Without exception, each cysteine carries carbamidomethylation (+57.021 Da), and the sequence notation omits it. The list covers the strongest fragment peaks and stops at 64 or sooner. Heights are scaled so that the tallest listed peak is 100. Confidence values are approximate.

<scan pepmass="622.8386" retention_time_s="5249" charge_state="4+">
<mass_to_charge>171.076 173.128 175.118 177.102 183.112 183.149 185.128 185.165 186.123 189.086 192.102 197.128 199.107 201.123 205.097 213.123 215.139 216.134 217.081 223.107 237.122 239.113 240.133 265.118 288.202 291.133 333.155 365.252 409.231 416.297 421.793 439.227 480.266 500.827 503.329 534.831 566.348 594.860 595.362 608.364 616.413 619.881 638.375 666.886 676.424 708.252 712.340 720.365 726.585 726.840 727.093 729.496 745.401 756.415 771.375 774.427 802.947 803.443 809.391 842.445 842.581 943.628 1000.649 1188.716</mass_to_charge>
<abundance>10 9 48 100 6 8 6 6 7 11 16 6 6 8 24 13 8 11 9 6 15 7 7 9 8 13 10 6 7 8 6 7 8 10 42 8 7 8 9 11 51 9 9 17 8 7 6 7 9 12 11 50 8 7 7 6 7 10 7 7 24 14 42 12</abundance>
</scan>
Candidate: GFQLTHSLGGGTGSGMGTLLISKIR (50%); or GFQLTHSLGGGTGSGMGTLLLSKIR (50%)
Neutral mass: 2487.325 Da
Peak annotations for the first candidate: 175.118 y1+; 288.202 y2+; 416.297 y3+; 503.329 y4+; 616.413 y5+; 729.496 y6+; 365.252 y6++; 842.581 y7+; 421.793 y7++; 943.628 y8+; 1000.649 y9+; 500.827 y9++; 566.348 y10++; 1188.716 y11+; 594.860 y11++; 638.375 y12++; 666.886 y13++; 774.427 y16++; 802.947 y17++; 205.097 b2+; 333.155 b3+; 771.375 b7+; 177.102 a2+; 173.128 SL-CO internal; 183.112 SL-H2O internal; 197.128 LT-H2O internal; 201.123 SL internal; 215.139 LT internal; 216.134 SK internal; 239.113 TH internal; 439.227 LTHS internal; 595.362 y11++ 13C; 803.443 y17++ 13C

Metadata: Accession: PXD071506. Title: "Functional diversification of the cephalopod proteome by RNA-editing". Species in the dataset: Homo sapiens and Doryteuthis pealeii. The digest was prepared with trypsin. Data were collected with HCD fragmentation on Orbitrap Exploris 480.